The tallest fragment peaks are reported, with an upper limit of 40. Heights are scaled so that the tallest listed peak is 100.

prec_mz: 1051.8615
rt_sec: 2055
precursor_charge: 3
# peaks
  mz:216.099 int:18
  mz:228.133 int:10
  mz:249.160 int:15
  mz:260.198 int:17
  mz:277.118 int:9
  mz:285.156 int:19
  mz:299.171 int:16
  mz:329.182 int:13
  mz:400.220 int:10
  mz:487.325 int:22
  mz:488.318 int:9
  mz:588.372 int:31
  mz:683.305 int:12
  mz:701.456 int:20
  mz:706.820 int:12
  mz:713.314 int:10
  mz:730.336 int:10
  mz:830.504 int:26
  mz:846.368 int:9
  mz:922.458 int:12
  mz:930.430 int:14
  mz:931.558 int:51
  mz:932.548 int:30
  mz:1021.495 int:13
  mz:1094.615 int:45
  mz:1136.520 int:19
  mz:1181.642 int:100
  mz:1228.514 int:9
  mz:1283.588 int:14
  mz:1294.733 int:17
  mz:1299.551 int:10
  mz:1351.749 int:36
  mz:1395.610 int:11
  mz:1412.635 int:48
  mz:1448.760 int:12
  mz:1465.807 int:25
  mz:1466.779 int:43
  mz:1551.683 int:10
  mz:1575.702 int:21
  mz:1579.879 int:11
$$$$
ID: IANTNSEKYDFEYLNGLSYTELTNLIK
Estimated probability: 0.99
Alternatives: none
PTMs: none
Explained intensity: 80%
Order not fixed by the main ion series: I1-N3, N5-E7, K8-Y9, N24-L25, I26-K27
Peak labels:
m/z 1181.64: y10
m/z 931.56: y8
m/z 1412.64: b12
m/z 1094.62: y9
m/z 1351.75: y12
m/z 588.37: y5
m/z 830.50: y7
m/z 1465.81: y13
m/z 487.33: y4
m/z 1575.70: b13
m/z 701.46: y6
m/z 1136.52: b10
m/z 285.16: int. LNG
m/z 216.10: int. NT
m/z 260.20: y2
m/z 1294.73: y11
m/z 299.17: b3
m/z 1283.59: b11
m/z 930.43: b16++
m/z 1021.50: b9
m/z 329.18: int. LTN
m/z 1448.76: y13-NH3
m/z 706.82: b12++
m/z 1395.61: b12-NH3
m/z 228.13: int. LN
m/z 713.31: b7-NH3
m/z 730.34: b7
m/z 400.22: b4
m/z 277.12: int. FE

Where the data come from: Proteolytic enzyme: trypsin. Instrument = Q Exactive HF; fragmentation = HCD.